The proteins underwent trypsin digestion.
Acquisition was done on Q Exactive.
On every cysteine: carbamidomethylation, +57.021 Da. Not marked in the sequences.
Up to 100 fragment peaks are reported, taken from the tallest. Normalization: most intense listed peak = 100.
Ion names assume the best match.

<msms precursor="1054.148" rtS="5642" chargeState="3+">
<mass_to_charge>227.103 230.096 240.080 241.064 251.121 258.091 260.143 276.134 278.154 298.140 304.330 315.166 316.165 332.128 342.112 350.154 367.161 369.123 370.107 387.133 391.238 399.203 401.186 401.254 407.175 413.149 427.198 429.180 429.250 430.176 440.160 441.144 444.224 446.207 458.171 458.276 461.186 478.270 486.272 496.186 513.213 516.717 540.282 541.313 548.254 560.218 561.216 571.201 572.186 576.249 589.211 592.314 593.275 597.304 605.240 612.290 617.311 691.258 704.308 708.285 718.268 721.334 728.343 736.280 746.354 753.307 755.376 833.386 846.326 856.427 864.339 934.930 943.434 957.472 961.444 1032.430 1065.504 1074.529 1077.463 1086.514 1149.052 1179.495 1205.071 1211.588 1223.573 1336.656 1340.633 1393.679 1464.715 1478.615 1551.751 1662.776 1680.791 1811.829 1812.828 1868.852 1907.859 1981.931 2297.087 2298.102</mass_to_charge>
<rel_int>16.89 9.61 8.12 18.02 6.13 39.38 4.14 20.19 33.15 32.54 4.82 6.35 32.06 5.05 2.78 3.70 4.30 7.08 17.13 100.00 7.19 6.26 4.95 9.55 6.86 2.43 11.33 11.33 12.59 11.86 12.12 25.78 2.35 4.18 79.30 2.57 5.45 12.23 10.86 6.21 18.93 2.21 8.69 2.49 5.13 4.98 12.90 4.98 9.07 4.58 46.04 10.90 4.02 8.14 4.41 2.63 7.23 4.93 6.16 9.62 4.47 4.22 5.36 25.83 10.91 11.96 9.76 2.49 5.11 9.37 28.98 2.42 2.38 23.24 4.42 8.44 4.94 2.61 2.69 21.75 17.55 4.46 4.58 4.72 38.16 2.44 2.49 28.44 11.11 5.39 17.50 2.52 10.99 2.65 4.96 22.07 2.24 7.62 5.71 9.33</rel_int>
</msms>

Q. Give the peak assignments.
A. y2 +MK = 278.154, y3 +I = 391.238, y4 +S = 478.270, y5 +N = 592.314, y6 +Y = 755.376, y7 +T = 856.427, y8 +T = 957.472, y9 +E = 1086.514, y10 +H = 1223.573, y10^2 = 612.290, y11 +I = 1336.656, y12 +G = 1393.679, y13 +A = 1464.715, y14 +S = 1551.751, y15 +E = 1680.791, y16 +M = 1811.829, y17 +G = 1868.852, y17^2 = 934.930, y18 +L = 1981.931, y21 +PAF = 2297.087, y21^2 = 1149.052, b2 +CP = 258.091, b3 +E = 387.133, b4 +A = 458.171, b5 +M = 589.211, b6 +F = 736.280, b7 +Q = 864.339, b9 +PA = 1032.430, b10 +F = 1179.495, y2-H2O = 260.143, y15-H2O = 1662.776, b2-H2O = 240.080, b3-H2O = 369.123, b4-H2O = 440.160, b5-H2O = 571.201, b6-H2O = 718.268, b7-H2O = 846.326, a2 = 230.096, a4 = 430.176, a5 = 561.216, a6 = 708.285, PE internal = 227.103, FQ internal = 276.134, PEA internal = 298.140, NSI internal = 315.166, PAF internal = 316.165, EAM internal = 332.128, AMF internal = 350.154, MFQ internal = 407.175, PEAM internal = 429.180, PAFL internal = 429.250, FQPA internal = 444.224, NSIM internal = 446.207, PAFLG internal = 486.272, PEAMF internal = 576.249, PAFLGM internal = 617.311, PEAMFQ internal = 704.308, y16 M+1 = 1812.828, y21 M+1 = 2298.102

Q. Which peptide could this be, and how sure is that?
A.
- CPEAMFQPAFLGMESAGIHETTYNSIMK | 0.99

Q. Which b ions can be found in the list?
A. b2, b3, b4, b5, b6, b7, b9 and b10.

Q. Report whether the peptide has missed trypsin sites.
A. Count: 0.